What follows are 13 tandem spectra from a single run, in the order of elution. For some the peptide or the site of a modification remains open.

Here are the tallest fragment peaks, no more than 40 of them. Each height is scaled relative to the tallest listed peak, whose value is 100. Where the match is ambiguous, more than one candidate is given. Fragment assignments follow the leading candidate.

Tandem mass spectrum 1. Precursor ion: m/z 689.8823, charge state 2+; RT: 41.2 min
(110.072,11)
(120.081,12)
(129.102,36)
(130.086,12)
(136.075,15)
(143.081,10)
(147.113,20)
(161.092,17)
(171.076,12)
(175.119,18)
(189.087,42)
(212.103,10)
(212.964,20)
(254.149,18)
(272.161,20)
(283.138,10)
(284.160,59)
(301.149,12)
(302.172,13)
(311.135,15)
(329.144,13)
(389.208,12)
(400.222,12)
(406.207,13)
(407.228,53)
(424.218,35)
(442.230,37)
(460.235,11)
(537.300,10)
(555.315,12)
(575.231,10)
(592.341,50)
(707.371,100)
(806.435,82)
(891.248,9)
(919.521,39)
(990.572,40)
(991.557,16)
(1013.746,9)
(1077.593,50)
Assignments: 147.113 is y1 +K, 407.228 is y3 +PY, 592.341 is y5 +GK, 707.371 is y6 +N[Deamidated], 806.435 is y7 +V, 919.521 is y8 +L, 990.572 is y9 +A, 1077.593 is y10 +S, 189.087 is b2 +ST, 302.172 is b3 +L, 389.208 is b4 +S, 460.235 is b5 +A, 129.102 is y1-H2O, 130.086 is y1-NH3, 171.076 is b2-H2O, 284.160 is b3-H2O, 442.230 is b5-H2O, 555.315 is b6-H2O, 161.092 is a2, 254.149 is int(LSA-H2O), 272.161 is int(LSA), 301.149 is int(N[Deamidated]GK), 400.222 is int(VN[Deamidated]GK), 136.075 is imm. Y
Suggested sequence: STLSALVN[Deamidated]GKPYK (confidence 99%)

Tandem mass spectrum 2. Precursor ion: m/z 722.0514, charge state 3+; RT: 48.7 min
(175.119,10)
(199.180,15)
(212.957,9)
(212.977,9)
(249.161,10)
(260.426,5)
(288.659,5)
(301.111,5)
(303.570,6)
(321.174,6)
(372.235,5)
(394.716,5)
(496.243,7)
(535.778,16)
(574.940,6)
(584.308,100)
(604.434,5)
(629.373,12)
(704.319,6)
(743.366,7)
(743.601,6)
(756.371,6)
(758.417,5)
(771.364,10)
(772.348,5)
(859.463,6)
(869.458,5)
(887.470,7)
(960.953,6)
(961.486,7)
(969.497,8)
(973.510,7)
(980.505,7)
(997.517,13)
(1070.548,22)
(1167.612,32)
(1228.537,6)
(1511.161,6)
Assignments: 175.119 is y1 +R, 629.373 is y6, 758.417 is y7 +E, 859.463 is y8 +T, 973.510 is y9 +N, 1070.548 is y10 +P, 535.778 is y10++, 1167.612 is y11 +P, 584.308 is y11++, 969.497 is y18++, 869.458 is b8, 997.517 is b9 +Q, 980.505 is b9-NH3, 199.180 is a2
Suggested sequence: IIDDKGNIQPPNTEGNIGIR (confidence 90%)

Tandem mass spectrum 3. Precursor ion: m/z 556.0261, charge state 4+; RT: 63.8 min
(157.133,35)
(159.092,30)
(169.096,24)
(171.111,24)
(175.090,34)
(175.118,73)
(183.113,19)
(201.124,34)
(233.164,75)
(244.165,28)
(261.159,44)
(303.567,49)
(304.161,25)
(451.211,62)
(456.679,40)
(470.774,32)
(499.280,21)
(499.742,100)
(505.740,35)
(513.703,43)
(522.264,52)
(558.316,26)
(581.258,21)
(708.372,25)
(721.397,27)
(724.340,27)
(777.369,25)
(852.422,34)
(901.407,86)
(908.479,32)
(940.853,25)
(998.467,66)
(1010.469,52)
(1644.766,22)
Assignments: 175.118 is y1 +R, 304.161 is y2 +E, 901.407 is y7, 451.211 is y7++, 998.467 is y8 +P, 499.742 is y8++, 1010.469 is b9, 505.740 is b9++, 159.092 is imm. W
Suggested sequence: VQIHSMADQVLPPGWQEER selected as M+1 (confidence 90%)

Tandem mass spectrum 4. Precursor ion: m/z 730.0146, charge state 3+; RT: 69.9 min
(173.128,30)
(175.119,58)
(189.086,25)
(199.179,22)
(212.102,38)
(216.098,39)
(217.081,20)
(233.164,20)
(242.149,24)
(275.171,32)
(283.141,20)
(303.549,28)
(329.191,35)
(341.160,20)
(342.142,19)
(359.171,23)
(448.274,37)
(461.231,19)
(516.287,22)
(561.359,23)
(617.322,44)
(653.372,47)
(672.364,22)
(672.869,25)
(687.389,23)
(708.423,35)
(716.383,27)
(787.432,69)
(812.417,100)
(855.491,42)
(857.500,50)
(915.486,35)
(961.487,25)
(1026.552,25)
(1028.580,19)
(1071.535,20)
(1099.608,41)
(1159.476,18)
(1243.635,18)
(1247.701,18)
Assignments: 175.119 is y1 +R, 617.322 is y5, 716.383 is y6 +V, 787.432 is y7 +A, 915.486 is y8 +Q, 1028.580 is y9 +L, 216.098 is b2 +SQ, 1159.476 is b9
Suggested sequence: SQMDKDYYQLQAVLEAER selected as M+1 (confidence 85%)

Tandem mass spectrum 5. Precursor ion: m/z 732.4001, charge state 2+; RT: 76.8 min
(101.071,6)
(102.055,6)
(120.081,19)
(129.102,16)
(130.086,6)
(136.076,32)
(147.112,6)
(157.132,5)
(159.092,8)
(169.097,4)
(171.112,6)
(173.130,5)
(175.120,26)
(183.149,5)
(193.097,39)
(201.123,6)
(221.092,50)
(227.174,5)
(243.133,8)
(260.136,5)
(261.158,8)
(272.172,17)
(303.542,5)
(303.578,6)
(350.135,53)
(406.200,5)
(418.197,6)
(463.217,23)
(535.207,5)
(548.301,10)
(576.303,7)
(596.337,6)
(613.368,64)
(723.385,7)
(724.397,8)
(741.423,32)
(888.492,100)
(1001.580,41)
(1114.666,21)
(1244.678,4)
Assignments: 175.120 is y1 +R, 613.368 is y5, 741.423 is y6 +Q, 888.492 is y7 +F, 1001.580 is y8 +L, 1114.666 is y9 +L, 221.092 is b2 +GY, 350.135 is b3 +E, 463.217 is b4 +L, 576.303 is b5 +L, 723.385 is b6 +F, 596.337 is y5-NH3, 724.397 is y6-NH3, 193.097 is a2, 227.174 is int(LL), 243.133 is int(EL), 261.158 is int(LF), 406.200 is int(YEL), 101.071 is imm. Q, 102.055 is imm. E, 120.081 is imm. F, 136.076 is imm. Y
Suggested sequence: GYELLFQPE[Methyl]VVR (confidence 85%)

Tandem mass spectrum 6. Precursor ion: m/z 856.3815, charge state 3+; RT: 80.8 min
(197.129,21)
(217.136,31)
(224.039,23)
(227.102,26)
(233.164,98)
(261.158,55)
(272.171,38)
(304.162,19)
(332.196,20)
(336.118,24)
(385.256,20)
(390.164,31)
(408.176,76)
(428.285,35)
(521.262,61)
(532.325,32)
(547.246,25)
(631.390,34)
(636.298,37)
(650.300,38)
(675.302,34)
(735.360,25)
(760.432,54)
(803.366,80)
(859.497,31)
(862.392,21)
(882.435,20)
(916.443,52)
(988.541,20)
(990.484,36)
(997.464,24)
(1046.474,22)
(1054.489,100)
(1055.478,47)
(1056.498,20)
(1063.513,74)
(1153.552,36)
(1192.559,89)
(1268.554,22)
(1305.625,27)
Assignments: none
Suggested sequence: no peptide assigned

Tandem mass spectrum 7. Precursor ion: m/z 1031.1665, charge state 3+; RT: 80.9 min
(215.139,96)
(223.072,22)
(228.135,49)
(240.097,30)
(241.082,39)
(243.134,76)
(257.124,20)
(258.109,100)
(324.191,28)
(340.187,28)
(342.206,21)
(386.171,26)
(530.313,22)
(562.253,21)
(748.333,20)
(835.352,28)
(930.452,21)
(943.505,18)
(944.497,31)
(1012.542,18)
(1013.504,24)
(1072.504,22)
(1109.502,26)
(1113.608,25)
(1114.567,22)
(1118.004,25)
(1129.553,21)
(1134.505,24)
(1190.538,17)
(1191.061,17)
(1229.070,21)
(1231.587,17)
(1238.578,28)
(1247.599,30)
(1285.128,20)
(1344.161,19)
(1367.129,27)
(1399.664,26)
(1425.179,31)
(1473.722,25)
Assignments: 562.253 is y5, 748.333 is y6 +W, 835.352 is y7 +S, 930.452 is y16++, 1190.538 is y20++, 243.134 is b2 +EI, 342.206 is b3 +V, 1344.161 is b23++, 258.109 is y2-H2O, 386.171 is y3-H2O, 1238.578 is y21-NH3++, 324.191 is b3-H2O, 1285.128 is b22-NH3++, 1399.664 is b24-NH3++, 215.139 is a2, 228.135 is int(VQ), 257.124 is int(QQ)
Suggested sequence: EIVQQLIDEYHAATRPDYISWGTQEQ selected as M+1 (confidence 80%) or E[Methyl]VVQELIDEYHAATRPDYISWGTQEQ (confidence 10%)
The fragments do not clearly separate these candidates.

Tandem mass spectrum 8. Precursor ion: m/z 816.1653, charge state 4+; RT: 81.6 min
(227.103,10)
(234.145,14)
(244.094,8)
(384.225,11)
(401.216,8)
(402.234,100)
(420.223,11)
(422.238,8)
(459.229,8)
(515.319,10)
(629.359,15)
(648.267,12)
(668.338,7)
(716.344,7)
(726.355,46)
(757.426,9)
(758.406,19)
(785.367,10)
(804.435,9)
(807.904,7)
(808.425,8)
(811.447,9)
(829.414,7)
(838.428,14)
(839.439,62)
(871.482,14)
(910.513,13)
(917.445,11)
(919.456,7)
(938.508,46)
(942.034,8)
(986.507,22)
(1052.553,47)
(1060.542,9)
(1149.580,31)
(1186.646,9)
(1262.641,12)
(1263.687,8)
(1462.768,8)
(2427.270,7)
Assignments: 234.145 is y2 +SK, 402.234 is y4 +PA, 515.319 is y5 +L, 629.359 is y6 +N, 758.406 is y7 +E, 871.482 is y8 +L, 986.507 is y9 +D, 1149.580 is y10 +Y, 1262.641 is y11 +L, 1462.768 is y13 +SL, 726.355 is b6, 839.439 is b7 +L, 420.223 is b7++, 938.508 is b8 +V, 1052.553 is b9 +N, 384.225 is y4-H2O, 459.229 is b4-NH3, 811.447 is a7, 910.513 is a8, 227.103 is int(PE), 244.094 is int(EN)
Suggested sequence: RVYGSYLVNPESGYNVSLLYDLENLPASK selected as M+1 (confidence 70%) or RVYGSYLVNPESGYN[Deamidated]VSLLYDLENLPASK (confidence 25%)
The extra dalton could be deamidation or an isotope peak.

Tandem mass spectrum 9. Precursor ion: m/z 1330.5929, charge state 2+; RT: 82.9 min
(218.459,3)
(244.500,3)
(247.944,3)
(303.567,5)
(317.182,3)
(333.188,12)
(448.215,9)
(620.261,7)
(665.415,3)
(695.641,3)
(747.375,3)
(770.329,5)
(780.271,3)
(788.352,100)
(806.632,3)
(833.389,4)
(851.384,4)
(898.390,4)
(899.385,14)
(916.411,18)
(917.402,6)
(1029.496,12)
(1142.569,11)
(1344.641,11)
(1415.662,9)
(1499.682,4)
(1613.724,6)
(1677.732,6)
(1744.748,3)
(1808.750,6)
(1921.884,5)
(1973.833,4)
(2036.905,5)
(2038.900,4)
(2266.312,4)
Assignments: 333.188 is y3 +SAR, 448.215 is y4 +D, 620.261 is y6 +GD, 788.352 is y8 +PA, 916.411 is y9 +Q, 1029.496 is y10 +L, 1142.569 is y11 +L, 1344.641 is y13 +SD, 1415.662 is y14 +A, 1677.732 is y16 +DM[Oxidation], 1808.750 is y17 +M, 1921.884 is y18 +L, 2036.905 is y19 +D, 851.384 is b8, 770.329 is y8-H2O, 898.390 is y9-H2O, 899.385 is y9-NH3, 833.389 is b8-H2O
Suggested sequence: MFSSGIDLMDM[Oxidation]ASDLLQPAGDDSAR selected as M+1 (confidence 95%)

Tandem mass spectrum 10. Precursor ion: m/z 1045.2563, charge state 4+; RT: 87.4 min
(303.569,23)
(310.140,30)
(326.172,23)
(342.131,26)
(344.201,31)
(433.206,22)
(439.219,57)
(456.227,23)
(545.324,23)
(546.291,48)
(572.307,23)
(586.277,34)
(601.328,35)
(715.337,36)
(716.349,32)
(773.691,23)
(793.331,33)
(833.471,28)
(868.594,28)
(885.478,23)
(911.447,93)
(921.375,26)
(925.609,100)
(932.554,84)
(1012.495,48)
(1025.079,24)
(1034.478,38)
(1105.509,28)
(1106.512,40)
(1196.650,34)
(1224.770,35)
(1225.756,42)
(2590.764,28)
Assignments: 439.219 is y3 +KYE, 586.277 is y4 +F, 715.337 is y5 +E, 911.447 is y7 +PV, 456.227 is y7++, 1012.495 is y8 +T, 793.331 is b7, 1034.478 is b9 +QI, 1105.509 is b10 +A, 326.172 is int(PVE), 342.131 is int(PED), 601.328 is int(PVEFK), 1106.512 is b10 iso1
Suggested sequence: SYDDQLAQIAPETLPEDFILGIEDDTSSVTPVEFKYE selected as M+3 (confidence 60%)

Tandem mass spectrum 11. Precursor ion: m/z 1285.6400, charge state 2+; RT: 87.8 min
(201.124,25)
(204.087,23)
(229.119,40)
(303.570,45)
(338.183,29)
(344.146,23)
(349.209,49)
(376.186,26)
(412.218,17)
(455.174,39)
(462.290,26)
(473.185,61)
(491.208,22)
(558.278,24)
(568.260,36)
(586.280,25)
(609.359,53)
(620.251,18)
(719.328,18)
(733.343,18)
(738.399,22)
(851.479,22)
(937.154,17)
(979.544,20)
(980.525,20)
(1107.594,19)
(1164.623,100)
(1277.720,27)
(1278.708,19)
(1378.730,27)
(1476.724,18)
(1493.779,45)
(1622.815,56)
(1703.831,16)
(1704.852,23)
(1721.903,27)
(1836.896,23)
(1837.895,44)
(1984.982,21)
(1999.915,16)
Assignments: 349.209 is y3 +TTK, 462.290 is y4 +L, 609.359 is y5 +F, 738.399 is y6 +E, 851.479 is y7 +L, 979.544 is y8 +Q, 1107.594 is y9 +Q, 1164.623 is y10 +G, 1277.720 is y11 +I, 1493.779 is y13 +DT, 1622.815 is y14 +E, 1721.903 is y15 +V, 1836.896 is y16 +D, 473.185 is b4, 586.280 is b5 +L, 733.343 is b6 +F, 1704.852 is y15-NH3, 455.174 is b4-H2O, 568.260 is b5-H2O, 558.278 is a5, 201.124 is int(DI-CO), 229.119 is int(DI), 344.146 is int(DID), 376.186 is int(DLF), 1837.895 is y16 iso1
Suggested sequence: EDIDLFDVEDTIGQQLEFLTTK selected as M+1 (confidence 99%)

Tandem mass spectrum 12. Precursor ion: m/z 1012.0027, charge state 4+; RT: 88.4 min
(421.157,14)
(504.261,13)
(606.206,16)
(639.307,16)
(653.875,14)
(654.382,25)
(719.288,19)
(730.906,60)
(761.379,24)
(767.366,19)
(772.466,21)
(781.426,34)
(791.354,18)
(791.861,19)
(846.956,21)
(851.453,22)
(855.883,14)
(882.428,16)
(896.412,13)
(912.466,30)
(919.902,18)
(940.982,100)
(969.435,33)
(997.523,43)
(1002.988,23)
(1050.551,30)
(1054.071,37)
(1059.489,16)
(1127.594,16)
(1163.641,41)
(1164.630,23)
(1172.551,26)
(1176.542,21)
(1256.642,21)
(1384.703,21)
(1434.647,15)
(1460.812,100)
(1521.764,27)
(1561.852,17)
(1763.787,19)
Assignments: 772.466 is y6, 1050.551 is y8 +YD, 1163.641 is y9 +L, 1460.812 is y12 +PTV, 730.906 is y12++, 1561.852 is y13 +T, 781.426 is y13++, 846.956 is y14++ +M, 912.466 is y15++ +M, 940.982 is y16++ +G, 997.523 is y17++ +L, 1054.071 is y18++ +I, 606.206 is b5, 719.288 is b6 +L, 1176.542 is b10, 1434.647 is b13 +SGN, 791.354 is b14++ +F, 855.883 is b15++ +E, 919.902 is b16++ +Q, 969.435 is b17++ +V, 421.157 is int(GMMT), 791.861 is b14++ iso1
Suggested sequence: DLM[Oxidation]DDLKSELSGNFEQVILGMMTPTVLYDVQELRK selected as M+1 (confidence 98%)

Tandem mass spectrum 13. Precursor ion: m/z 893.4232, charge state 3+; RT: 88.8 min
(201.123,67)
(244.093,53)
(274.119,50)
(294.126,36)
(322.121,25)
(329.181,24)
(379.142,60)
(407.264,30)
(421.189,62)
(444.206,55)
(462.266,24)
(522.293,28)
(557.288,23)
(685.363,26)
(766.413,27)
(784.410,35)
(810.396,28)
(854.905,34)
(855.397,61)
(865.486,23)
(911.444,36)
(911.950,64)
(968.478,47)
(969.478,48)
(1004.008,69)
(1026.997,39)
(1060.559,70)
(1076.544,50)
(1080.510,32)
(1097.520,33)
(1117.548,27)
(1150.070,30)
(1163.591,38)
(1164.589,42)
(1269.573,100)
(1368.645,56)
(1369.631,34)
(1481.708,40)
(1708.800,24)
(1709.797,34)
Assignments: 407.264 is y3 +FLK, 522.293 is y4 +D, 969.478 is y8, 1097.520 is y9 +Q, 1269.573 is y11 +GD, 1368.645 is y12 +V, 1481.708 is y13 +L, 1026.997 is y18++, 1076.544 is y19++ +V, 1150.070 is y20++ +F, 379.142 is b3 +GFC[Propionamide], 1708.800 is b15, 854.905 is b15++, 1080.510 is y9-NH3, 421.189 is int(C[Propionamide]FV), 1709.797 is b15 iso1
Suggested sequence: GFC[Propionamide]FVSYLAHLVGDQGQFDDFLK selected as M+1 (confidence 90%)

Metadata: Organism(s): Bos taurus. The sample: strain: German Holstein; material: kidney cortex and medulla; medium: total mixed ration, 15% crude protein. The peptides come from proteins digested with trypsin. Which instrument? Q Exactive HF.